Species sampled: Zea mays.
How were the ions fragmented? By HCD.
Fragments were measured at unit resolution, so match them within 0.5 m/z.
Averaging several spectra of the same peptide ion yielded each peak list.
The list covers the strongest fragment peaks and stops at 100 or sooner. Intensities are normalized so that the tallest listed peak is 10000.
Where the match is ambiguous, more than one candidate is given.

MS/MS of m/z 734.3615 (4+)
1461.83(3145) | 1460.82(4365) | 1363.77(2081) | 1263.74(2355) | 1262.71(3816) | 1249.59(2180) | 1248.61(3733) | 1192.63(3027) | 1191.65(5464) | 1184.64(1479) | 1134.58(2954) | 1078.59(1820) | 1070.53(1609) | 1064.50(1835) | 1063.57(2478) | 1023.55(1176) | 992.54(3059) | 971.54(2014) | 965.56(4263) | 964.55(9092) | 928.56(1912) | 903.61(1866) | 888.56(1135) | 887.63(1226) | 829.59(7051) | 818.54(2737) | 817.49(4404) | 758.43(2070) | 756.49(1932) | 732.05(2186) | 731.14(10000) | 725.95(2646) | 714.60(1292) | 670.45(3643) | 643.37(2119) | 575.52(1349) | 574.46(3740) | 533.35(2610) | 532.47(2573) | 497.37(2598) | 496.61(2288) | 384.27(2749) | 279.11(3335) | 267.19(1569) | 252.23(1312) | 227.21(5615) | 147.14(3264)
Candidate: LLYDSAHSIM[Oxidation]AAANPTANIFFHEAWK, very strong, 99%
PTMs: oxidation on M10 | Elemental formula: C135H196N34O38S | Explained intensity: 57% | Bonds covered: 13 of 25 | Residues whose order the peaks leave open: Y3-A6, H7-S8, I9-M10, A11-N14, N18-I19, E23-W25
Matched peaks: 147.14 (y1) | 533.35 (y4) | 267.19 (y4++) | 670.45 (y5) | 817.49 (y6) | 964.55 (y7) | 1191.65 (y9) | 1262.71 (y10) | 1363.77 (y11) | 1460.82 (y12) | 731.14 (y12++) | 758.43 (y20+++) | 903.61 (y24+++) | 227.21 (b2) | 887.63 (b8) | 574.46 (b10++) | 818.54 (y6 M+1) | 965.56 (y7 M+1) | 1192.63 (y9 M+1) | 1263.74 (y10 M+1) | 1461.83 (y12 M+1)